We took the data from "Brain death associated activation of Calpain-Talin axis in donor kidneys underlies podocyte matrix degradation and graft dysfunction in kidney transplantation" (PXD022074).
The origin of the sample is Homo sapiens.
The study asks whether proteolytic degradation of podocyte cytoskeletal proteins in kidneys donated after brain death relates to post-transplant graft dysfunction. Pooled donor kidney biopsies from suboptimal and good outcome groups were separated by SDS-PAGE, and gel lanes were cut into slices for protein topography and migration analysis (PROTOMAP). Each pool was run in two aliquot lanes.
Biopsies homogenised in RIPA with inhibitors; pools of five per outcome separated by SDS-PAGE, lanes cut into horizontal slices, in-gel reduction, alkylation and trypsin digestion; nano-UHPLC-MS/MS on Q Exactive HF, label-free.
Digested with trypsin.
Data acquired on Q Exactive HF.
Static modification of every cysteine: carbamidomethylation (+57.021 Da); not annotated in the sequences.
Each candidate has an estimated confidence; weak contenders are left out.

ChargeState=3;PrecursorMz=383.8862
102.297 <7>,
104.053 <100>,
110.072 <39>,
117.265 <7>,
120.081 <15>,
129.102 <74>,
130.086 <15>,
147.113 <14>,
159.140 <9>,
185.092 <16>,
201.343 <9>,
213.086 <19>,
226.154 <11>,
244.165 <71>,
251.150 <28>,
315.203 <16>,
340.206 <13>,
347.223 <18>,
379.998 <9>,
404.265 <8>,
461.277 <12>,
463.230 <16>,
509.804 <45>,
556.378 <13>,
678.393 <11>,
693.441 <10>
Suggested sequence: MPDLHLKAPK 99%
Mods: none | Protein: Neuroblast differentiation-associated protein AHNAK (AHNAK, Q09666) | Organism: Homo sapiens
Fragment matches: 104.053 is immonium M, 110.072 is immonium H, 129.102 is y1-H2O, 130.086 is y1-NH3, 147.113 is y1, 185.092 is int. PD-CO, 213.086 is int. PD, 226.154 is y2-H2O, 244.165 is y2, 251.150 is int. LH, 315.203 is y3, 340.206 is y9³⁺, 347.223 is y6²⁺, 461.277 is y8²⁺, 463.230 is int. PDLH, 509.804 is y9²⁺, 556.378 is y5, 693.441 is y6